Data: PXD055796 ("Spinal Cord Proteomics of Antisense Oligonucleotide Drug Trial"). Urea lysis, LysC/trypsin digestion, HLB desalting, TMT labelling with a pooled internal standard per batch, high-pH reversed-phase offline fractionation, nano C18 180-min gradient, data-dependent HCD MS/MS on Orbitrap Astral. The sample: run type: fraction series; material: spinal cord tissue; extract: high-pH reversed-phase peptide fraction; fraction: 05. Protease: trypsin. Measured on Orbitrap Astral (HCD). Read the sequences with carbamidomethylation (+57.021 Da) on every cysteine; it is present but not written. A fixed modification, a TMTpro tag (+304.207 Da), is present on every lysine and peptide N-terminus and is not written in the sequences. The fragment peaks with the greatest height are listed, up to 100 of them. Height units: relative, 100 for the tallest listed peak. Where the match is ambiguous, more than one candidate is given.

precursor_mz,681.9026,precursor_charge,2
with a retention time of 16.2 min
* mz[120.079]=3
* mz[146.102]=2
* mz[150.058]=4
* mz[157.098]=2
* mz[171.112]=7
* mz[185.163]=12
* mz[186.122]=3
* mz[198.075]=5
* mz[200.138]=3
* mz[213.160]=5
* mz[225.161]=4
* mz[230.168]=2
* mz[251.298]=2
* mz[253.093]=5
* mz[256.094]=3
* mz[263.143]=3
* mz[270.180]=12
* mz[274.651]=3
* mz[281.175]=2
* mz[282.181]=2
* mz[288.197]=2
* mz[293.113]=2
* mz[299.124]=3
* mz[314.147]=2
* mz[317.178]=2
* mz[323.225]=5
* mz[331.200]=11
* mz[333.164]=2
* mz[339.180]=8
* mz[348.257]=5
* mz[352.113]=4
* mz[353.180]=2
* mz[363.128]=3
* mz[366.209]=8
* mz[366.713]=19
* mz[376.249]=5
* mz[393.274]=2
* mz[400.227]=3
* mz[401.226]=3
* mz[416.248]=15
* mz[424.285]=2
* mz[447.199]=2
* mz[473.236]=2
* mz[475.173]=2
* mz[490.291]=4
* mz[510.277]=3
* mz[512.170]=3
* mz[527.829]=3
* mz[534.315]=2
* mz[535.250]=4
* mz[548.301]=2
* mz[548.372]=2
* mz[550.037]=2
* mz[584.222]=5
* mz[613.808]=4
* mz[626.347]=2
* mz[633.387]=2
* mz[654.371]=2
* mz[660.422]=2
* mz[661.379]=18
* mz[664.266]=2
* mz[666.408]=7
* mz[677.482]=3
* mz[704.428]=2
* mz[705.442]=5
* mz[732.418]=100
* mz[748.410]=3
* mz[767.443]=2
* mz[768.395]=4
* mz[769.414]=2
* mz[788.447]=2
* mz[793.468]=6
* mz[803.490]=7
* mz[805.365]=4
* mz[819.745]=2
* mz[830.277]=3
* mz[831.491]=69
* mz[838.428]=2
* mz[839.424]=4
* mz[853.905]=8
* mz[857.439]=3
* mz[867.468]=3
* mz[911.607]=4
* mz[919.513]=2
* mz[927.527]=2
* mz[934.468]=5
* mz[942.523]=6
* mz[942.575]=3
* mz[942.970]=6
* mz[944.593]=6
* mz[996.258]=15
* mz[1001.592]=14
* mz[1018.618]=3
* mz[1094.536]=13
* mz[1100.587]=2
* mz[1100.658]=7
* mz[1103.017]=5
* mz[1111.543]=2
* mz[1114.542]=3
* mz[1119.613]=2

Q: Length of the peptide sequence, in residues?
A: The peptide is 11 residues long.

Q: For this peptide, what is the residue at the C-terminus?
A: M = methionine.

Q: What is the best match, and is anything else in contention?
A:
1) ADGLAVIGVLM, probability 0.99

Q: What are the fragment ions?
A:
- 732.418: b5
- 831.491: b6
- 661.379: b4
- 1001.592: b8
- 270.180: VIG internal
- 1100.658: b9
- 803.490: a6
- 348.257: a1
- 376.249: b1
- 150.058: y1
- 263.143: y2
- 633.387: a4
- 704.428: a5
- 548.301: b3

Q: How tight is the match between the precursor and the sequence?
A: That is an error of -0.5 ppm, since the calculated m/z is 681.9029.

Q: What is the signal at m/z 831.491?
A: You are looking at b6 at m/z 831.491, which corresponds to the first 6 residues (ADGLAV), charge 1+.